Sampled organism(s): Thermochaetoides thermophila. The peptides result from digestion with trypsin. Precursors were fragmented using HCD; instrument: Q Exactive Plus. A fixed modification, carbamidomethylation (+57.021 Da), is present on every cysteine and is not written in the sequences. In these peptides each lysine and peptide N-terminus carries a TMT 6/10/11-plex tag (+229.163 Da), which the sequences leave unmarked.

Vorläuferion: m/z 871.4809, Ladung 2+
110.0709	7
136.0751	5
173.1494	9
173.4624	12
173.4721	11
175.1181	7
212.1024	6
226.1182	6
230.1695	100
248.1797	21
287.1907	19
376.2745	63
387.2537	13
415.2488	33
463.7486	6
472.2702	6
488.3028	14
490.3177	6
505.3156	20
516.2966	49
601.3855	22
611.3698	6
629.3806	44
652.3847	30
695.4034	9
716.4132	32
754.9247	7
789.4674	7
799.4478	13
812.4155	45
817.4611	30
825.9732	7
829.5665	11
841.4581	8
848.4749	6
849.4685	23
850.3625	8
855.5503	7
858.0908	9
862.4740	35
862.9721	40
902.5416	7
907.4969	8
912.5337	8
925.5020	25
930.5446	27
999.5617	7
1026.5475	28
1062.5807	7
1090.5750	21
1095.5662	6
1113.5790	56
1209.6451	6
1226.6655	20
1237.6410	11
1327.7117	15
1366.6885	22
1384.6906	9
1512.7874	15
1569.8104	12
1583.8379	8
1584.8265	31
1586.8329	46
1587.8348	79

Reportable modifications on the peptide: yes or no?
No, none.

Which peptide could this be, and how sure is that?
- GQTISTLCFEK, probability 99%

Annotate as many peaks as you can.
{"tag ion": 230.1695, "y1": 376.2745, "y7": 1113.5790, "b3": 516.2966, "y4": 812.4155, "b4": 629.3806, "p-NH3²⁺": 862.9721, "p-H2O²⁺": 862.4740, "b2": 415.2488, "b5": 716.4132, "b6": 817.4611, "y3": 652.3847, "y6": 1026.5475, "b7": 930.5446, "y5": 925.5020, "b10": 1366.6885, "a4": 601.3855, "b8": 1090.5750, "y2": 505.3156, "y8": 1226.6655, "b1": 287.1907, "y9": 1327.7117, "a3": 488.3028, "b6-H2O": 799.4478, "a2": 387.2537, "b9": 1237.6410, "b7-H2O": 912.5337, "y5-H2O": 907.4969, "a6": 789.4674, "a8": 1062.5807, "b4-H2O": 611.3698, "y7-H2O": 1095.5662, "y8-NH3": 1209.6451}